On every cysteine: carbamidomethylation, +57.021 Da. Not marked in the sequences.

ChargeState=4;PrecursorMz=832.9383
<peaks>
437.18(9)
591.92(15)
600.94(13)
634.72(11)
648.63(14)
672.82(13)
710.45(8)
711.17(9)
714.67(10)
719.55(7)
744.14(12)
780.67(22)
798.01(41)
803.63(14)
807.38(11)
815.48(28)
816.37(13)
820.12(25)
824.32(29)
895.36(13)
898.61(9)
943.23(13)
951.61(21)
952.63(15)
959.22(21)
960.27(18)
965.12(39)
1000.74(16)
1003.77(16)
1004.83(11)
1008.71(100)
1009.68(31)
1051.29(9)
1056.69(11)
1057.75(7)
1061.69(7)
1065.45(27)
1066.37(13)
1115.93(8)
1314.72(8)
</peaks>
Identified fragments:
| m/z | ion |
|---|---|
| 437.18 | b4 |
| 600.94 | b11++ |
| 672.82 | y18+++ |
| 710.45 | y19+++ |
| 744.14 | y20+++ |
| 780.67 | y14++ |
| 815.48 | y8-H2O |
| 816.37 | y8-H2O iso1 |
| 820.12 | b15-H2O++ |
| 898.61 | b8 |
| 951.61 | y17++ |
| 965.12 | y26+++ |
| 1008.71 | y18++ |
| 1065.45 | y19++ |
| 1115.93 | y20++ |
Likeliest peptide: SIVHPSYNSNTLNNDIMLIKLKS(+27.99)AASLNSR
How sure: very weak, 10%
Also possible: SIVHPSYNSNTLNNDIMLIKLKSAAS(+27.99)LNSR (very weak, 10%); SIVHPSYNSNTLNNDIMLIKLKSAASLNS(+27.99)R (very weak, 10%); none of these (moderate, 70%)
Positional isomers that this scan does not fully resolve.
Neutral mass: 3327.724 Da

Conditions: Derived from Arabidopsis thaliana. Protease for the digest: trypsin. Analysis was carried out on LTQ Orbitrap Velos. The fragment scans are low resolution (about ±0.5 m/z).